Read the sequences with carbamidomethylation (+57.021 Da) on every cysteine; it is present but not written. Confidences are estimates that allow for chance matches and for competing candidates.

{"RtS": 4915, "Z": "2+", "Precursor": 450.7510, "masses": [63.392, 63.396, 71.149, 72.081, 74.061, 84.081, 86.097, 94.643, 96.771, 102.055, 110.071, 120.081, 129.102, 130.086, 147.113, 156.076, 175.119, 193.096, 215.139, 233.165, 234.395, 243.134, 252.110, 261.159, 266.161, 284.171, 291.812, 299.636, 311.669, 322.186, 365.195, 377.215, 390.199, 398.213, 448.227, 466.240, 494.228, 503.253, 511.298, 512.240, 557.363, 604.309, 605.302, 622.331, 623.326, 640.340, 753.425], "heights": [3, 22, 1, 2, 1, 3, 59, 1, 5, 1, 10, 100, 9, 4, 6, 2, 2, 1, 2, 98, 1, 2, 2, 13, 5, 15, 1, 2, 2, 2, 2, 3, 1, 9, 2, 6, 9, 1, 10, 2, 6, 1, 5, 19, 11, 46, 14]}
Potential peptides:
#1 FIELNHK (99%)
Precursor mass error: +1.0 ppm
Bond coverage: 6 of 6
Order taken from the database: none
Annotation: 147.113 [y1], 284.171 [y2], 398.213 [y3], 511.298 [y4], 640.340 [y5], 753.425 [y6], 377.215 [y6++], 261.159 [b2], 390.199 [b3], 129.102 [y1-H2O], 130.086 [y1-NH3], 266.161 [y2-H2O], 622.331 [y5-H2O], 311.669 [y5-H2O++], 233.165 [a2], 215.139 [internal-IE-CO], 243.134 [internal-IE], 252.110 [internal-NH], 365.195 [internal-LNH], 84.081 [K-NH3 immonium], 86.097 [L/I immonium], 102.055 [E immonium], 110.071 [H immonium], 120.081 [F immonium]

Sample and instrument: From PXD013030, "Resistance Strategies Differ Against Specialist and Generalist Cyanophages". Digestion was done with trypsin. The spectra come from Q Exactive, and fragmentation was by HCD.